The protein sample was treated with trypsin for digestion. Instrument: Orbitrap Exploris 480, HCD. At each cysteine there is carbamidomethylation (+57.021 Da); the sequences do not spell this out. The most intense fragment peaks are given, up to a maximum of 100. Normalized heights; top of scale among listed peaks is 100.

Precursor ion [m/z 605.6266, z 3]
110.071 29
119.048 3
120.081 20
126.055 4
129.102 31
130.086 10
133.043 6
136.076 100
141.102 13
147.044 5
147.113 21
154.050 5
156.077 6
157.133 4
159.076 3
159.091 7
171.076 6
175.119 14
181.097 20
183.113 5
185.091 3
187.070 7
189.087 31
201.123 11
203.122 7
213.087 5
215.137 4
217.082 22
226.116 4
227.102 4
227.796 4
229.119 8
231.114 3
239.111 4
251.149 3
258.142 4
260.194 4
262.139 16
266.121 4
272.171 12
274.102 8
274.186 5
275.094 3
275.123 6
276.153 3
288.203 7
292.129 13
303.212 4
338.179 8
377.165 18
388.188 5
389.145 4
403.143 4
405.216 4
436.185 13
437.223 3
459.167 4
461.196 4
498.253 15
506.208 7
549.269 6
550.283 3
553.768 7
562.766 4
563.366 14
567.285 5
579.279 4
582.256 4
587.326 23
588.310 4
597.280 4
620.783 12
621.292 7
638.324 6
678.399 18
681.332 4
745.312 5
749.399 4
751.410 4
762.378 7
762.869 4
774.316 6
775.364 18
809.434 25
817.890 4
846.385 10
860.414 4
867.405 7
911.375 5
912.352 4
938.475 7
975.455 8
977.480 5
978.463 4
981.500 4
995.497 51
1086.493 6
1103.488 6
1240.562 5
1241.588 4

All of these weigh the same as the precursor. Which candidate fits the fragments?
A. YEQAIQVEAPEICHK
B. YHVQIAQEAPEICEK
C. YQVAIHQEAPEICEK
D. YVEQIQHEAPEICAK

Answer: C
b and y ions matched: 1 for A, 8 for B, 10 for C and 1 for D.

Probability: 0.99
Peak annotations:
136.076 immonium Y
129.102 y1-H2O
110.071 immonium H
147.113 y1
775.364 y6
292.129 b2
436.185 y3
620.783 y10++
130.086 y1-NH3
762.378 y13++
133.043 immonium C(cam)
549.269 y4
1240.562 y10
388.188 y6++
258.142 y2-H2O
817.890 y14-NH3++
276.153 y2